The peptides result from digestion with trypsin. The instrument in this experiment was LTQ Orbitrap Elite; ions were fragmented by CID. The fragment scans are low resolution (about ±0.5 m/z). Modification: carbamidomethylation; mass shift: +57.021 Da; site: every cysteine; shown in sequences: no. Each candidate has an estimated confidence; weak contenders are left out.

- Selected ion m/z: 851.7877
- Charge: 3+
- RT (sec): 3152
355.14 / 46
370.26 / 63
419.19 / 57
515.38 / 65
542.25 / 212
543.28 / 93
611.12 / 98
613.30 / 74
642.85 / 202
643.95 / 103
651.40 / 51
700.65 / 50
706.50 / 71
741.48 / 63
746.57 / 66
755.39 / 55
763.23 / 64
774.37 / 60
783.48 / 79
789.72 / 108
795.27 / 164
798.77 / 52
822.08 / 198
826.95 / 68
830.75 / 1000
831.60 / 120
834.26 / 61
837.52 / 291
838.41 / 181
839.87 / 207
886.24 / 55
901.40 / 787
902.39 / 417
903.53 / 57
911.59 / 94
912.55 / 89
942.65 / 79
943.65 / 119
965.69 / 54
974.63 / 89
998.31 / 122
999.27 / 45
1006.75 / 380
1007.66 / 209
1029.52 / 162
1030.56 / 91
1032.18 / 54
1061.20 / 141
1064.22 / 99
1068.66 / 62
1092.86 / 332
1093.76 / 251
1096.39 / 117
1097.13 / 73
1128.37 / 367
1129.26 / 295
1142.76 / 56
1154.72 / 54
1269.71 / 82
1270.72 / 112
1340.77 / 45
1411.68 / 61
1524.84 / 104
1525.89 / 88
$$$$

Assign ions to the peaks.
419.19,y3 +PM(+15.99)R
901.40,y8
1029.52,y9 +K
642.85,y12(2+) +AAI
822.08,y16(2+)
942.65,y18(2+) +IQ
1006.75,y19(2+) +Q
1064.22,y20(2+) +D
1092.86,y21(2+) +G
1128.37,y22(2+) +A
795.27,y23(3+) +K
370.26,b4
542.25,b6 +GD
783.48,b8 +QI
911.59,b9 +Q
1154.72,b12 +SGV
1269.71,b13 +D
1340.77,b14 +A
1411.68,b15 +A
706.50,b15(2+)
1524.84,b16 +I
826.95,b17(2+) +K
755.39,a8
543.28,b6 iso1
902.39,y8 iso1
1030.56,y9 iso1
1525.89,b16 iso1

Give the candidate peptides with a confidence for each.
  GLKAGDQIQSGVDAAIKPGNTLPM(+15.99)R	high, 98%

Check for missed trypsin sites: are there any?
The enzyme failed to cut after K3, giving a count of 1.